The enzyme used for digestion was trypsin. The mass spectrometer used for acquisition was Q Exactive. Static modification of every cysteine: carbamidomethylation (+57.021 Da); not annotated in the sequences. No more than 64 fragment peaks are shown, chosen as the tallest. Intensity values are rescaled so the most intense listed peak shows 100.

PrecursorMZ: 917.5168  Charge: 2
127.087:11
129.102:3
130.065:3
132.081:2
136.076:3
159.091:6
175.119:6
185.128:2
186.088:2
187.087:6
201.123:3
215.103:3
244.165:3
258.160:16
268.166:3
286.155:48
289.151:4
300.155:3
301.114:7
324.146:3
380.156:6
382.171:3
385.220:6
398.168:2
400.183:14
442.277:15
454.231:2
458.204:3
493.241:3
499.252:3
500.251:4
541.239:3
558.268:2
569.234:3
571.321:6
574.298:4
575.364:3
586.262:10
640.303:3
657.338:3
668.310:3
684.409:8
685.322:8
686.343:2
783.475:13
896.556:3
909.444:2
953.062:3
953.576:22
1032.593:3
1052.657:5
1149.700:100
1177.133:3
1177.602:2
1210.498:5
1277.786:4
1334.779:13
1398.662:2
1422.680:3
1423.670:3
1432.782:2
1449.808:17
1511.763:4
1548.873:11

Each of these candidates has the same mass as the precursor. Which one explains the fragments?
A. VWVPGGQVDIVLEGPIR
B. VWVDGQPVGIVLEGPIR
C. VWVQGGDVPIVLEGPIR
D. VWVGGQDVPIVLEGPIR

The answer is B. Per candidate, the matched b and y ions number 10 for A, 15 for B, 10 for C and 10 for D.

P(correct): 0.99
Fragment assignments: 1149.700 y11, 286.155 b2, 953.576 y9, 1449.808 y14, 258.160 a2, 442.277 y4, 400.183 VDGQ internal, 1334.779 y13, 783.475 y7, 1548.873 y15, 684.409 y6, 301.114 DGQ internal, 175.119 y1, 159.091 imm W, 385.220 b3, 571.321 y5, 1052.657 y10, 500.251 b4, 268.166 GPI internal, 215.103 VD internal, 458.204 WVDG internal, 300.155 LEG internal, 668.310 b6-NH3, 896.556 y8, 1432.782 y14-NH3, 186.088 GQ internal, 398.168 DGQP internal